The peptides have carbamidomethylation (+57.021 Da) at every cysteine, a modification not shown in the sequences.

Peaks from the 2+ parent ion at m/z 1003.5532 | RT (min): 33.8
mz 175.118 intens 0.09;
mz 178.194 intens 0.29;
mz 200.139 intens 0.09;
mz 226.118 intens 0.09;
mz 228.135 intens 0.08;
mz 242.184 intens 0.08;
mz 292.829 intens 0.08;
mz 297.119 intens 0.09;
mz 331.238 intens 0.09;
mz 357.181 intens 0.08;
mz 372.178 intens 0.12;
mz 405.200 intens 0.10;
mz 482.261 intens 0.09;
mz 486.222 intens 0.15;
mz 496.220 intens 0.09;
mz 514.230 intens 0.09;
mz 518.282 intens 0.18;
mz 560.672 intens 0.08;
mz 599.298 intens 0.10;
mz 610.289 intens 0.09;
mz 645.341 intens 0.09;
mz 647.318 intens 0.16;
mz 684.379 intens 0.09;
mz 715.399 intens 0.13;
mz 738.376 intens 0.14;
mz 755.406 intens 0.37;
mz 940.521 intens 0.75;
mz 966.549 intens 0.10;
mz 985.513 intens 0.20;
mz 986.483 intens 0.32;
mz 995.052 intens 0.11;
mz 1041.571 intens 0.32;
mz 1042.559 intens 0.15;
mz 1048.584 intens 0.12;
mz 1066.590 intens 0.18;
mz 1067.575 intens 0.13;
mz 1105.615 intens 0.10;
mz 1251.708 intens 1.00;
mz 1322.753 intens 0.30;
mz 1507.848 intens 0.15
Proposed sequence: LKEQGQAPITPQQGQALAK
Match probability: 90%
Mods: none
Error: -1.9 ppm
Stretches of unproven order: L1-K2, E3-Q4, G5-Q6, P8-I9, P11-Q12, Q13-A16, L17-K19
Fragment annotation:
| m/z | ion |
|---|---|
| 331.24 | y3 |
| 715.40 | y7 |
| 940.52 | y9 |
| 1041.57 | y10 |
| 1251.71 | y12 |
| 1322.75 | y13 |
| 1507.85 | y15 |
| 242.18 | b2 |
| 684.38 | b6 |
| 755.41 | b7 |
| 1066.59 | b10 |
| 200.14 | y2-H2O |
| 482.26 | b4-NH3 |
| 738.38 | b7-NH3 |
| 1048.58 | b10-H2O |
| 995.05 | prec-NH3²⁺ |
| 226.12 | int(PQ) |

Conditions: Species of origin: Homo sapiens. The protease used was trypsin. The measurements were made on Orbitrap Fusion Lumos.